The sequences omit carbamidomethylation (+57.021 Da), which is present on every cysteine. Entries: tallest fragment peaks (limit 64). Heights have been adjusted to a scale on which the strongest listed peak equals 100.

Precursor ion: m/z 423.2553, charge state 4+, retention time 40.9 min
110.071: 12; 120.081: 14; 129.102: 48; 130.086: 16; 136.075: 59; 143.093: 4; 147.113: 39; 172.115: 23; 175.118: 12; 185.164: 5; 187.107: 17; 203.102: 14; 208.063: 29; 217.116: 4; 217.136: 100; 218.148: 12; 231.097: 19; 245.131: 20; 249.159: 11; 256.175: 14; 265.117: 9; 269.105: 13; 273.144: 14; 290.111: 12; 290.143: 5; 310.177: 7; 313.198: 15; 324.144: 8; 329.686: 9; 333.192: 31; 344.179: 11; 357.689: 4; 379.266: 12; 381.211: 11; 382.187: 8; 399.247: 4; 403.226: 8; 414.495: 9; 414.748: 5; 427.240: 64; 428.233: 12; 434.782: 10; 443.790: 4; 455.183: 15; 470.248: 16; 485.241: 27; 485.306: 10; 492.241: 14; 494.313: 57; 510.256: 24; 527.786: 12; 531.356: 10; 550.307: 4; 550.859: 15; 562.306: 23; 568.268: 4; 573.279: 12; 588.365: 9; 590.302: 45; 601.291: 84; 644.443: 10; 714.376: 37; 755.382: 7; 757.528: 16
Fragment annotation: b4 = 427.240, Imm-Y = 136.075, y8++ = 494.313, y1-H2O = 129.102, b5 = 590.302, y1 = 147.113, a5 = 562.306, y6 = 757.528, y1-NH3 = 130.086, b3 = 313.198, y9++ = 550.859, b2-NH3++ = 120.081, int(NYLT) = 492.241, b2 = 256.175, y6++ = 379.266, b5-NH3 = 573.279, int(LTE) = 344.179, y5 = 644.443, y8-H2O++ = 485.306, y4 = 531.356, y7-H2O++ = 434.782, a4 = 399.247, y7++ = 443.790
Top hit: RVGNYLTELLKKQK
P(correct): 0.99
Mass error: -1.0 ppm; Matched intensity: 43%; Backbone bonds with an ion: 10 of 13; Source protein: Ethanolamine-phosphate phospho-lyase (ETNPPL, Q8TBG4); Measured neutral mass: 1688.992 Da; Order not fixed by the main ion series: R1-V2, K11-Q13

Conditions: Organism of origin: Homo sapiens. The proteins had been digested by trypsin. Ions fragmented via HCD.